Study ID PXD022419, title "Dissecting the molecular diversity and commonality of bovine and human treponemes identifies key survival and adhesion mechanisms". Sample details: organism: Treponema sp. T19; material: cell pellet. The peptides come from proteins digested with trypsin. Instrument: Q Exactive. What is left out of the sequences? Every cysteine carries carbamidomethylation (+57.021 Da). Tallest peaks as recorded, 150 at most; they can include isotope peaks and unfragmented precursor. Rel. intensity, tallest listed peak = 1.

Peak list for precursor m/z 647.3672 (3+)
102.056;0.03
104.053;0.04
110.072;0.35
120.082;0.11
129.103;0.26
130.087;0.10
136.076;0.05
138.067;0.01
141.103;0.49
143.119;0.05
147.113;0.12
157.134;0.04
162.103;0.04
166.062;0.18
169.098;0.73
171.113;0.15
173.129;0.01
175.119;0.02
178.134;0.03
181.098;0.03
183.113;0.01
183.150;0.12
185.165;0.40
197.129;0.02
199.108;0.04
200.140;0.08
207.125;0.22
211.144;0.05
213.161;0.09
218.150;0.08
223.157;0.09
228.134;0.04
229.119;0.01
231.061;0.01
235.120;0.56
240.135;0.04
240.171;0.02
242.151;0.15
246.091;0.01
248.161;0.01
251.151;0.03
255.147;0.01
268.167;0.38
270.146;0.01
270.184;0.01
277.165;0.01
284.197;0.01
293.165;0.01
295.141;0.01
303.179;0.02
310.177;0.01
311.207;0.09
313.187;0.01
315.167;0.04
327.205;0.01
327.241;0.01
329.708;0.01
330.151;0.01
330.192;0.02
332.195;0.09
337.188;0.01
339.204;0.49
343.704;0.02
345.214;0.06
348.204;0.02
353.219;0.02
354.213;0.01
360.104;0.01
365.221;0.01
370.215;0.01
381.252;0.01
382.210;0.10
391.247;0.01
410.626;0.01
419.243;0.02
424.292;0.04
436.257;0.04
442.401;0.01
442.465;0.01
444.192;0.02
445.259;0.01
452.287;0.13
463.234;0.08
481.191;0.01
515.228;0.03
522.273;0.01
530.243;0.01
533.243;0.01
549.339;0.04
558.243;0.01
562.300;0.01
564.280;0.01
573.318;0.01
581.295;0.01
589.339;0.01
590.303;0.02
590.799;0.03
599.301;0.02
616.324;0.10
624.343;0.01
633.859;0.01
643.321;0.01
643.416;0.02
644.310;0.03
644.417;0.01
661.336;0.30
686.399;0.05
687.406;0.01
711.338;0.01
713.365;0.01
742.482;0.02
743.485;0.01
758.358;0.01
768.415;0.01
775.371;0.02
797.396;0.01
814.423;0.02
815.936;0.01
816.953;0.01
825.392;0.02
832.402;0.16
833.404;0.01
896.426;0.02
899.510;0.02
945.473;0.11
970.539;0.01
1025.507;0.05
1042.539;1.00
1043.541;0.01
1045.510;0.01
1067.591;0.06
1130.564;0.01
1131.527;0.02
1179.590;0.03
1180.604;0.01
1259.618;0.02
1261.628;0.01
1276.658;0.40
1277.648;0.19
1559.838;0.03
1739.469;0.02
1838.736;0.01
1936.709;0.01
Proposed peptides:
#1 IVPAVAIPHPLGNPTMNAK, probability 0.98
Chemical formula: C88H146N24O23S
Calculated mass: 1939.0713 Da
Precursor mass error: +4.3 ppm
Share of listed intensity explained: 55%
Source protein: Glycine reductase complex component B subunit gamma (HMPREF9195_00485, A0AA87TFP9)
Position in protein: 29-47
Stretches of unproven order: I1-V2, V5-I7
Identified fragments: y(10) 1042.539, internal-PAVA 339.204, y(12) 1276.658, a(2) 185.165, internal-VPA 268.167, Imm-H 110.072, y(6) 661.336, y(1)-H2O 129.103, y(8) 832.402, internal-AVA 242.151, internal-PAVAI 452.287, y(1) 147.113, y(9) 945.473, internal-PLGN 382.210, y(1)-NH3 130.087, internal-PHPLGN 616.324, y(3) 332.195, b(2) 213.161, y(2) 218.150, y(2)-H2O 200.140, y(4) 463.234, y(10)-NH3 1025.507, y(3)-NH3 315.167, Imm-M 104.053, internal-PAVAIP 549.339, y(11) 1179.590, internal-PTMNA 515.228, y(15) 1559.838, y(6)-NH3 644.310, internal-IPH 348.204, y(12)-NH3 1259.618, y(7) 775.371, y(11)²⁺ 590.303, internal-NPTM 444.192, internal-AIPH 419.243, internal-IPHP 445.259, y(16)²⁺ 815.936, y(11) isotope 1180.604, internal-VAI 284.197, y(11)-H2O²⁺ 581.295, b(4) 381.252, y(7)-NH3 758.358, internal-PTM 330.151, y(5) 564.280, y(8) isotope 833.404, y(6)-H2O 643.321, y(10) isotope 1043.541